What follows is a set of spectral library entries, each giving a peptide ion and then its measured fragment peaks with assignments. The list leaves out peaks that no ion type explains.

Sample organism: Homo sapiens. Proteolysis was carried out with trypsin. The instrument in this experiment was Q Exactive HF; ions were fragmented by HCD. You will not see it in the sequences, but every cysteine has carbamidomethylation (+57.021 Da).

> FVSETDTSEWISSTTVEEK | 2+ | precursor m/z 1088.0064
171.077 : 12% (internal TS-18)
189.087 : 14% (internal TS)
199.072 : 8% (internal SE-18)
217.082 : 51% (internal SE)
219.149 : 91% (a2)
247.144 : 49% (b2)
258.145 : 15% (y2-18)
276.155 : 17% (y2)
300.119 : 19% (internal SET-18)
316.168 : 12% (b3-18)
318.129 : 27% (internal SET)
334.177 : 17% (b3)
387.190 : 29% (y3-18)
405.199 : 28% (y3)
433.156 : 14% (internal SETD)
445.207 : 12% (b4-18)
504.267 : 19% (y4)
605.315 : 24% (y5)
706.362 : 19% (y6)
793.394 : 29% (y7)
880.426 : 100% (y8)
978.399 : 7% (b9-18)
993.508 : 47% (y9)
1179.587 : 53% (y10)
1308.625 : 19% (y11)
1395.662 : 30% (y12)
1496.712 : 23% (y13)
1611.746 : 19% (y14)
1712.796 : 18% (y15)
1928.875 : 15% (y17)
Certainty: 0.99

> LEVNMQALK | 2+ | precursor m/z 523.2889
84.044 : 2% (Imm-E-18)
84.081 : 7% (Imm-K-17)
86.096 : 100% (Imm-L/I)
102.055 : 8% (Imm-E)
129.102 : 2% (y1-18)
147.113 : 5% (y1)
215.139 : 24% (a2)
243.133 : 21% (b2)
331.140 : 2% (internal MQA)
331.235 : 2% (y3)
445.184 : 2% (internal NMQA)
459.289 : 3% (y4)
590.329 : 4% (y5)
704.374 : 9% (y6)
803.441 : 16% (y7)
932.479 : 5% (y8)
Certainty: 0.99

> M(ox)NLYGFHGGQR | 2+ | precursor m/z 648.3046
101.071 : 43% (Imm-Q)
110.071 : 74% (Imm-H)
120.081 : 45% (Imm-F)
136.075 : 50% (Imm-Y)
175.119 : 100% (y1)
198.087 : 34% (b2-64)
262.086 : 74% (b2)
311.171 : 46% (b3-64)
375.169 : 56% (b3)
417.219 : 38% (y4)
758.369 : 87% (y7)
921.432 : 88% (y8)
Certainty: 0.90

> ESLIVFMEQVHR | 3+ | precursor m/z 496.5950
104.053 : 19% (Imm-M)
110.071 : 20% (Imm-H)
120.081 : 100% (Imm-F)
173.129 : 6% (internal SL-28)
175.119 : 33% (y1)
185.165 : 16% (internal IV-28)
199.071 : 6% (b2-18)
199.181 : 18% (internal LI-28)
201.124 : 4% (internal SL)
213.159 : 6% (internal IV)
219.149 : 22% (internal VF-28)
227.176 : 5% (internal LI)
247.143 : 10% (internal VF)
251.121 : 16% (internal FM-28)
279.116 : 3% (internal FM)
312.180 : 11% (y2)
411.245 : 9% (y3)
425.238 : 4% (b4-18)
539.304 : 17% (y4)
668.347 : 36% (y5)
799.385 : 36% (y6)
946.456 : 26% (y7)
1045.518 : 6% (y8)
Certainty: 0.99

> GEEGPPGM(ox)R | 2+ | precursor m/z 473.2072
70.065 : 100% (Imm-P)
84.044 : 12% (Imm-E-18)
102.055 : 5% (Imm-E)
159.076 : 18% (a2)
175.118 : 25% (y1)
187.071 : 16% (b2)
476.227 : 13% (y4)
573.282 : 13% (y5)
630.303 : 16% (y6)
759.340 : 6% (y7)
Certainty: 0.98